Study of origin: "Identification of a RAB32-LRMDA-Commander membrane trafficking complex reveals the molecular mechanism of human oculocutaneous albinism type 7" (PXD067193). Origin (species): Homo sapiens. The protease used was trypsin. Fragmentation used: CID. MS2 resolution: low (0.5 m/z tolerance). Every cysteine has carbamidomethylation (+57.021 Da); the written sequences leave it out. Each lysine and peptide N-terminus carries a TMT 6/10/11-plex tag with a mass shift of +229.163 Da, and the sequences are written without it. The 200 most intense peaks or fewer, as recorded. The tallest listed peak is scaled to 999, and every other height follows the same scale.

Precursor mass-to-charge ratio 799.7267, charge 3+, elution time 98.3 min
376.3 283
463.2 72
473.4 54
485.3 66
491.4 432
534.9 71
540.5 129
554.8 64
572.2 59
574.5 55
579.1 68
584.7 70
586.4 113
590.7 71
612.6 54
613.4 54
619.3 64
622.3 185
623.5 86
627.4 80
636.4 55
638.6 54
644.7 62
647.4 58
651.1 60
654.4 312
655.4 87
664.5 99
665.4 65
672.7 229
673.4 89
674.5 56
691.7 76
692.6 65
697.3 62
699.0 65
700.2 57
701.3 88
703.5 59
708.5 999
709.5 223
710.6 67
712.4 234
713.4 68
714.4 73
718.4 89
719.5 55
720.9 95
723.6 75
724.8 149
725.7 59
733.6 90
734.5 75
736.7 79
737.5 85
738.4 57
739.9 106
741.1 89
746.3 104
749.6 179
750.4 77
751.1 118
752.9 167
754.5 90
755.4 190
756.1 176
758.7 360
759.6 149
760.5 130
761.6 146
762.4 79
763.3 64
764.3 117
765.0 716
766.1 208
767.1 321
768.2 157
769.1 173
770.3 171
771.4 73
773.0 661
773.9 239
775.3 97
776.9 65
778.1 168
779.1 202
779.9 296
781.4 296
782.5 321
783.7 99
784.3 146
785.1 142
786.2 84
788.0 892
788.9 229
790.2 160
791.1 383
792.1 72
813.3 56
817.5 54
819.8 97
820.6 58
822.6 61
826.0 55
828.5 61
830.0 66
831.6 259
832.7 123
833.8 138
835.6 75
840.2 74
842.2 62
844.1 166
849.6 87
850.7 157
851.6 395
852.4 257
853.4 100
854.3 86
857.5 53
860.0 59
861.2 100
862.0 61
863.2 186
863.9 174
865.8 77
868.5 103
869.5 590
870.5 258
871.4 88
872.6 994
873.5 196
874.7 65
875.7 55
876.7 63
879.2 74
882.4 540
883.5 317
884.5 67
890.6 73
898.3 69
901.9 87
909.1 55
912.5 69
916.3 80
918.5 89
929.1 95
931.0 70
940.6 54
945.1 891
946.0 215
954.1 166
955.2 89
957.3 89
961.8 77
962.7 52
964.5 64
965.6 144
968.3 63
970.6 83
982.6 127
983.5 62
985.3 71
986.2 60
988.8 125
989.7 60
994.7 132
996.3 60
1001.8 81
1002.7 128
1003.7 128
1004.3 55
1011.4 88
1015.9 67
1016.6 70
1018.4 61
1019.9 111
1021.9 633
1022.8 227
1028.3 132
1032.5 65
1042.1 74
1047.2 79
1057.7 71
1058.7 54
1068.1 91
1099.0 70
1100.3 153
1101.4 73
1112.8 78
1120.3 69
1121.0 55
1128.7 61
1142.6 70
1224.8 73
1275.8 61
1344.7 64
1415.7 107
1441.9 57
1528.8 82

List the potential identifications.
DYNPYPYSDAINTYDK
Chance of being right: 99%

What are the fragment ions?
y1 376.3 | y2 491.4 | b3 622.3 | y3 654.4 | y3 iso1 655.4 | b10^2 708.5 | y4 755.4 | y11^2 758.7 | b11^2 765.0 | y5 869.5 | y5 iso1 870.5 | b13^2 872.6 | b5 882.4 | b5 iso1 883.5 | b14-H2O^2 945.1 | b14^2 954.1 | y6-H2O 964.5 | y6-NH3 965.6 | y6 982.6 | y6 iso1 983.5 | b15^2 1011.4 | b7 1142.6 | b10 1415.7 | b11 1528.8